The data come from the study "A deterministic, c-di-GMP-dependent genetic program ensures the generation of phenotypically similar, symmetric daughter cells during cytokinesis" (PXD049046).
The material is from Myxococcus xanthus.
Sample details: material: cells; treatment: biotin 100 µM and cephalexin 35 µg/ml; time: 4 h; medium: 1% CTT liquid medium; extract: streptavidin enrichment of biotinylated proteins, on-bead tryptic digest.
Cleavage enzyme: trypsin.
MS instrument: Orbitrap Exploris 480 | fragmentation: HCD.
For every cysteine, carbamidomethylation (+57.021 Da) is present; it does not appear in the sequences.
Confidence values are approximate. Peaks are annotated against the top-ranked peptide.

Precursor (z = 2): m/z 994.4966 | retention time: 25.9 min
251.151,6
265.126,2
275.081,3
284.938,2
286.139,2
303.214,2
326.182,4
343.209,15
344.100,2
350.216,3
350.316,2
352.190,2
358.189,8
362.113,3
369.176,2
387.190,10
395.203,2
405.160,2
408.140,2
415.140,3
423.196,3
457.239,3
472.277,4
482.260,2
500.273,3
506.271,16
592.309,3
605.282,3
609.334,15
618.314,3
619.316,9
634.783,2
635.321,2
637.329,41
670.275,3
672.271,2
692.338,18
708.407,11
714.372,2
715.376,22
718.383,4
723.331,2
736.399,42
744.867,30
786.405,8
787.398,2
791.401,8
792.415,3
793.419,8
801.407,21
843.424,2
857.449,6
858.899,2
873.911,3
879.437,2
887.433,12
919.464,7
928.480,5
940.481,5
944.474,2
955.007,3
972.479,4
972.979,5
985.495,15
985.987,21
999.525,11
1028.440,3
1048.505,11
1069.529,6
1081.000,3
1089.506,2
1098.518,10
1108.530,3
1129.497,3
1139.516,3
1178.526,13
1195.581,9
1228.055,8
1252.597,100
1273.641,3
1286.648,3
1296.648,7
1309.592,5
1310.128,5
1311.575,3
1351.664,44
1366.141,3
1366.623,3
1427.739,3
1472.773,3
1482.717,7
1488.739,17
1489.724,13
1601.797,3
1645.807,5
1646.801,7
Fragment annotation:
251.151,internal LH
286.139,internal LGD
326.182,y3-NH3
343.209,y3
350.216,internal LHV
369.176,b4-H2O
387.190,b4
423.196,internal GDLH
472.277,a5
482.260,b5-H2O
500.273,b5
506.271,y4
609.334,a6
619.316,b6-H2O
635.321,y5
637.329,b6
692.338,y6
708.407,a7
718.383,b7-H2O
736.399,b7
744.867,y13^2
791.401,y7
792.415,y14-H2O^2
793.419,b8
801.407,y14^2
887.433,y16^2
919.464,y8
940.481,b9
985.495,parent-H2O^2
985.987,parent-NH3^2
1048.505,y9
1069.529,b10
1195.581,y10
1252.597,y11
1296.648,b12
1351.664,y12
1482.717,b14
1488.739,y13
1601.797,y14
1645.807,b15
1646.801,b15 M+1
Peptide call: TLGDLHVGFEQVGEYPAR, 0.99
Calculated monoisotopic mass: 1986.9799 Da
Error: -0.6 ppm
Explained intensity: 72%
Observed mass: 1986.979 Da
Stretches of unproven order: T1-L2, G3-D4, P16-R18